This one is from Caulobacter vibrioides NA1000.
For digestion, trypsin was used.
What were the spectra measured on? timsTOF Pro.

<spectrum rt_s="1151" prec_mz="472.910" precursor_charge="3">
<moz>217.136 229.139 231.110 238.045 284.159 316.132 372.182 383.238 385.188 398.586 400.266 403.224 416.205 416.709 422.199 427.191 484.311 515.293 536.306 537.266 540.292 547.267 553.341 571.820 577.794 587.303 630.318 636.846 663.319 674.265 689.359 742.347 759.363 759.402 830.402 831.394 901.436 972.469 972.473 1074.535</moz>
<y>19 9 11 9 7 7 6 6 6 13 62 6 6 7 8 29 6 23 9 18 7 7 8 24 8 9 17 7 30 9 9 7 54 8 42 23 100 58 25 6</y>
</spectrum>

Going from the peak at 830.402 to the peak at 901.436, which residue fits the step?
The gap amounts to 71.034; the matching residue is alanine (A) at residue mass 71.037.

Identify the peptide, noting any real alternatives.
#1 IMVTAAAEDDPKR (very strong)

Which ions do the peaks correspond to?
[(217.136, "a2"), (383.238, "y3-NH3"), (400.266, "y3"), (515.293, "y4"), (537.266, "y10++"), (577.794, "y11-H2O++"), (630.318, "y5"), (759.363, "y6"), (830.402, "y7"), (901.436, "y8"), (972.473, "y9")]

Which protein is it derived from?
Protein-L-isoaspartate O-methyltransferase (pcm, B8GX51), residues 155 to 167.